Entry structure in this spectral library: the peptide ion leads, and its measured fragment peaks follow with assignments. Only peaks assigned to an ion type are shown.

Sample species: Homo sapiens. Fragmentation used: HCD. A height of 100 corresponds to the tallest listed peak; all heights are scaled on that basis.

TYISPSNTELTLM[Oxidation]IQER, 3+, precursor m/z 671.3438
136.08 15 immonium Y
175.12 14 y1
187.15 14 internal LT-CO
197.13 7 internal LT-H2O
201.12 3 internal IS
202.08 3 internal SN
215.14 12 internal LT
237.12 100 a2
265.12 51 b2
299.14 7 internal PSN
304.16 12 y2
378.20 7 b3
400.18 3 internal PSNT
432.22 16 y3
465.23 8 b4
529.23 8 internal PSNTE
545.31 25 y4
628.34 21 y5-CH4SO
642.31 3 internal PSNTEL
692.34 37 y5
741.43 18 y6-CH4SO
765.38 13 y13-H2O++
805.43 25 y6
842.47 23 y7-CH4SO
906.48 32 y7
955.56 15 y8-CH4SO
975.45 3 b9-H2O
993.46 5 b9
1019.56 20 y8
1148.60 8 y9
Confidence: very high, 99%